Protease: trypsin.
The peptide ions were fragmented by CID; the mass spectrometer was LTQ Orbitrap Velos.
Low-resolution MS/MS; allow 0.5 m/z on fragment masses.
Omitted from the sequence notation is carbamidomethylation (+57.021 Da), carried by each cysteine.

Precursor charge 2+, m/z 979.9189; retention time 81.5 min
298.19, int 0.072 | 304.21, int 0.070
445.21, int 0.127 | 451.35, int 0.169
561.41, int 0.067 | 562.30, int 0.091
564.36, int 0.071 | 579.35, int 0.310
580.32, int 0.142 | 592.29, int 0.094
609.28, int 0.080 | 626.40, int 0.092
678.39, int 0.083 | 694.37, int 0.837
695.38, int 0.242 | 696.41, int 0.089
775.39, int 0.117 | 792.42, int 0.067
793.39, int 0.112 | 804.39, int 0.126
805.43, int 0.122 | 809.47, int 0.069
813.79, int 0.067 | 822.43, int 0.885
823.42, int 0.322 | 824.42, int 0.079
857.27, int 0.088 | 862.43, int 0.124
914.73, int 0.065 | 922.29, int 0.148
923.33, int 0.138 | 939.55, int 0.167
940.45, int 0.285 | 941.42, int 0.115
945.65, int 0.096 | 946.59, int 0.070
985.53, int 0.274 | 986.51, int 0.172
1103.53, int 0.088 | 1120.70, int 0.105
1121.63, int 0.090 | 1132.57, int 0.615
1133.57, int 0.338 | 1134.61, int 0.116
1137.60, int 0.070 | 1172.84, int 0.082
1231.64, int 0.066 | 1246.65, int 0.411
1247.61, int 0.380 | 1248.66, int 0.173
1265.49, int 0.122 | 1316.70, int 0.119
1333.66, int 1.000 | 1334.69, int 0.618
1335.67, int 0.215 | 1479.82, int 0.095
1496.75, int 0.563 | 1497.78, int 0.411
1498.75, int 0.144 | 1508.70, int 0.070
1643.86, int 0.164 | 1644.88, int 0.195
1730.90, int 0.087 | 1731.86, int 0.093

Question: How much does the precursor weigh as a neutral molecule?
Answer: It is 1957.823 Da, since (m/z − 1.00728) × 2 gives that value.

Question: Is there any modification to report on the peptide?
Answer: No, nothing to report.

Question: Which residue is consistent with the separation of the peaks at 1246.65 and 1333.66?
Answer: The spacing comes out at 87.01. That corresponds to serine (S), residue mass 87.03.

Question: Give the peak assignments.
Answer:
- y2 +ER, 304.21
- y3 +F, 451.35
- y4 +Q, 579.35
- y5 +D, 694.37
- y6 +Q, 822.43
- y7 +Y, 985.53
- y8 +F, 1132.57
- y9 +N, 1246.65
- y10 +S, 1333.66
- y11 +Y, 1496.75
- y12 +F, 1643.86
- y13 +S, 1730.90
- b5, 626.40
- b9, 1137.60
- b10 +Q, 1265.49
- b12 +DQ, 1508.70
- y4-H2O, 561.41
- y4-NH3, 562.30
- y6-H2O, 804.39
- y10-NH3, 1316.70
- b3-H2O, 298.19
- b4-H2O, 445.21
- b5-NH3, 609.28
- b7-H2O, 809.47
- y4 13C, 580.32
- y6 13C, 823.42
- y7 13C, 986.51
- y8 13C, 1133.57
- y9 13C, 1247.61
- y10 13C, 1334.69
- y11 13C, 1497.78
- y12 13C, 1644.88
- y13 13C, 1731.86

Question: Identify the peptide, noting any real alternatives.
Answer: NNSFYSNFYQDQFER, very strong, 99%

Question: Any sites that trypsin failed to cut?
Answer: Zero.

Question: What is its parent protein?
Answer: ATPase dynein-related AAA domain-containing protein (mhp696, Q5ZZL2, Mesomycoplasma hyopneumoniae), residues 414 to 428.

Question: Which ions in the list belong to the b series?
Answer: b5, b9, b10 and b12.

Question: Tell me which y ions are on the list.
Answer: y2, y3, y4, y5, y6, y7, y8, y9, y10, y11, y12 and y13.